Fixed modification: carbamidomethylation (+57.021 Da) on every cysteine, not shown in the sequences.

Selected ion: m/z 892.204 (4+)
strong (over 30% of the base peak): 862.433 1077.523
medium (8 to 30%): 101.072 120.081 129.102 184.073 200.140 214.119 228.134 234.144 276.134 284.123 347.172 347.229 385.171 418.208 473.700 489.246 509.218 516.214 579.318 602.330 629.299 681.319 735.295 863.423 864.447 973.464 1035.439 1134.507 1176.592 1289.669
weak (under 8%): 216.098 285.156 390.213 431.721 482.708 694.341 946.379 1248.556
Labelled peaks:
234.144: y2 +SK
347.229: y3 +L
579.318: y5 +TM
694.341: y6 +D
862.433: y8 +PA
431.721: y8^2
1077.523: y10 +SQ
1176.592: y11 +V
1289.669: y12 +I
735.295: b7
482.708: b9^2 +QT
1035.439: b10 +A
1134.507: b11 +V
1248.556: b12 +N
681.319: b13^2 +L
129.102: y1-H2O
973.464: y9-NH3
946.379: b9-H2O
473.700: b9-H2O^2
509.218: b10-H2O^2
347.172: a3
200.140: int. NL-CO
214.119: int. VN
216.098: int. SQ
228.134: int. NL
276.134: int. AGF
284.123: int. PAD
285.156: int. AVN
385.171: int. PADT
516.214: int. PADTM
629.299: int. PADTML
101.072: immonium Q
120.081: immonium F
Best hit: KDMSDSAQTAVNLGSGLIAGFAAAIVSQPADTMLSK
Confidence in the match: fairly high, 90%
Competing matches: none close
Formula: C152H253N41O53S2
Calculated mass: 3564.7804 Da
Explained intensity: 83%
Bonds covered: 14 of 35
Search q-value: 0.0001
Protein match: Mitochondrial phosphate carrier protein (NCU05390, Q1K8S4)
Protein positions: 217-252
Order not fixed by the main ion series: K1-A7, Q8-T9, G14-A24, S27-Q28, P29-A30, T32-M33, S35-K36

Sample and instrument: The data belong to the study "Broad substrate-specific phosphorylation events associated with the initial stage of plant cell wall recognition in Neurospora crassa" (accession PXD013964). In terms of species, the sample is from Neurospora crassa. Sample details: strain: FGSC 2489; genotype: wild type; medium: Vogel's salts, pre-grown on 2% sucrose; treatment: glucomannodextrins; dose: 2 mM; time: 2 minute. Digestion of the proteins employed trypsin. The spectra were recorded on Q Exactive.